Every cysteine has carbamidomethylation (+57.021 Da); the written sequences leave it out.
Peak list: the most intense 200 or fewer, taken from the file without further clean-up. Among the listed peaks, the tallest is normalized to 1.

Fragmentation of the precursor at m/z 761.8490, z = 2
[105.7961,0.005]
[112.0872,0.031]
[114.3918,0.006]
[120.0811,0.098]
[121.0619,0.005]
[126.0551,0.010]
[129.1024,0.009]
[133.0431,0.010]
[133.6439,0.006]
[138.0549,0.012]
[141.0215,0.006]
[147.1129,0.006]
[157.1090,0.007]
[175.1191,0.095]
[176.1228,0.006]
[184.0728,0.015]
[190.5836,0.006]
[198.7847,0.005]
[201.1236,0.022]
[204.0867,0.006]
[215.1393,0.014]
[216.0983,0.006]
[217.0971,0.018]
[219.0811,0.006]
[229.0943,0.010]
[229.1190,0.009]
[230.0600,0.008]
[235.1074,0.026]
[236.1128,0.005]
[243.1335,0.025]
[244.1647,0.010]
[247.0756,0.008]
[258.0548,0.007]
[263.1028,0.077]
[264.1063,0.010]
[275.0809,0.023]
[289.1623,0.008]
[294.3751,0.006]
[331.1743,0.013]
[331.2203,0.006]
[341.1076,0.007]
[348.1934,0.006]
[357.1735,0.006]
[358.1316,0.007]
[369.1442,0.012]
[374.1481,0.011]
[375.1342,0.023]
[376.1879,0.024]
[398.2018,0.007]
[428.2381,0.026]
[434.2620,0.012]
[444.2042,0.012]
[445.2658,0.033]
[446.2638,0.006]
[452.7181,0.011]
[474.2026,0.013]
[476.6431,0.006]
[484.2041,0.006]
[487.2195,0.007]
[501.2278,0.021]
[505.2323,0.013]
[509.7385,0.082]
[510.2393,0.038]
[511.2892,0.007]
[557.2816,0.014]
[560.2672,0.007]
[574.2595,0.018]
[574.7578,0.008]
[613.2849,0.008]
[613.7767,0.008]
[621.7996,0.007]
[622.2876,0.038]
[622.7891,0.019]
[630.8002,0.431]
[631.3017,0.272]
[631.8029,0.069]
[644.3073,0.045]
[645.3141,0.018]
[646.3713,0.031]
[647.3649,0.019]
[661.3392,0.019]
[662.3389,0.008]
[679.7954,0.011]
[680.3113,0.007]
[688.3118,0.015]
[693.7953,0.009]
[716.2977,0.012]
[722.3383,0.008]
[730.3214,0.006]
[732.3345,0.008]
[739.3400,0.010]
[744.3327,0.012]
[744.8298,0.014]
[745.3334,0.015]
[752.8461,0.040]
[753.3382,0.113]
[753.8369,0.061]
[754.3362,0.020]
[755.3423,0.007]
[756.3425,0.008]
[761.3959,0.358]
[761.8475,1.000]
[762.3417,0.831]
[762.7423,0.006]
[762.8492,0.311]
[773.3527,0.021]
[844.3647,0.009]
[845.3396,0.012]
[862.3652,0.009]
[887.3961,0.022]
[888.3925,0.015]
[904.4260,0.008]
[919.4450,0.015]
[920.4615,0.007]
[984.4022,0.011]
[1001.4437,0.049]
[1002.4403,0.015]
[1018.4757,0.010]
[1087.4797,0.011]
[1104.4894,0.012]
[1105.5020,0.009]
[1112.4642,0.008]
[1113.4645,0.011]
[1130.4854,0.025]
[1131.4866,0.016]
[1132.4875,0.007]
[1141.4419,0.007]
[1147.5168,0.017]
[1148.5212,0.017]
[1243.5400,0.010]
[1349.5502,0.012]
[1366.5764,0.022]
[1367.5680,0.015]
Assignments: 175.1191 [y1 +R]; 331.2203 [y2 +R]; 445.2658 [y3 +N]; 661.3392 [y5 +SE]; 904.4260 [y7 +NE]; 452.7181 [y7(2+)]; 1018.4757 [y8 +N]; 509.7385 [y8(2+)]; 1147.5168 [y9 +E]; 574.2595 [y9(2+)]; 630.8002 [y10(2+) +L]; 688.3118 [y11(2+) +D]; 263.1028 [b2 +FD]; 376.1879 [b3 +L]; 505.2323 [b4 +E]; 862.3652 [b7 +NNE]; 157.1090 [y1-H2O]; 428.2381 [y3-NH3]; 557.2816 [y4-NH3]; 644.3073 [y5-NH3]; 773.3527 [y6-NH3]; 887.3961 [y7-NH3]; 444.2042 [y7-NH3(2+)]; 1001.4437 [y8-NH3]; 501.2278 [y8-NH3(2+)]; 1130.4854 [y9-NH3]; 621.7996 [y10-H2O(2+)]; 622.2876 [y10-NH3(2+)]; 679.7954 [y11-NH3(2+)]; 487.2195 [b4-H2O]; 716.2977 [b6-NH3]; 844.3647 [b7-H2O]; 845.3396 [b7-NH3]; 235.1074 [a2]; 348.1934 [a3]; 752.8461 [precursor-H2O(2+)]; 753.3382 [precursor-NH3(2+)]; 761.8475 [precursor(2+)]; 201.1236 [int. DL-CO]; 215.1393 [int. LE-CO]; 229.0943 [int. NN]; 229.1190 [int. DL]; 243.1335 [int. LE]; 112.0872 [imm R-NH3]; 120.0811 [imm F]; 176.1228 [y1 13C]; 236.1128 [a2 13C]; 264.1063 [b2 13C]; 510.2393 [y8(2+) 13C]; 574.7578 [y9(2+) 13C]; 622.7891 [y10-NH3(2+) 13C]; 631.3017 [y10(2+) 13C]; 631.8029 [y10(2+) 13C2]; 645.3141 [y5-NH3 13C]; 662.3389 [y5 13C]; 753.8369 [precursor-NH3(2+) 13C]; 754.3362 [precursor-NH3(2+) 13C2]; 888.3925 [y7-NH3 13C]; 1002.4403 [y8-NH3 13C]; 1131.4866 [y9-NH3 13C]; 1132.4875 [y9-NH3 13C2]; 1148.5212 [y9 13C]
Likeliest peptide: FDLENNESENRR - 99%
PTMs: none; Elemental formula: C61H95N21O25; Mass error: +1.7 ppm; Share of listed intensity explained: 60%; Bond coverage: 9 of 11; Observed mass: 1521.683 Da

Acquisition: Protease for the digest: trypsin. MS/MS fragmentation: HCD.